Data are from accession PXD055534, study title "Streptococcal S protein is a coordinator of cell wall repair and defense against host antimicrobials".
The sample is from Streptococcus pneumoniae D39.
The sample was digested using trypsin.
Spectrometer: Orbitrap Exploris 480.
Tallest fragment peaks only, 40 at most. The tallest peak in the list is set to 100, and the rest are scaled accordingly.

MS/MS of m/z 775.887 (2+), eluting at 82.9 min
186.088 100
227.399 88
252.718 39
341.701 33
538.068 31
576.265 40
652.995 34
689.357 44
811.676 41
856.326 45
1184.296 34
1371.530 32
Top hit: GQIGETYLIGADGEK 60% or anything else 40%
Fragment annotation: 186.088 (b2) | 576.265 (y6) | 689.357 (y7)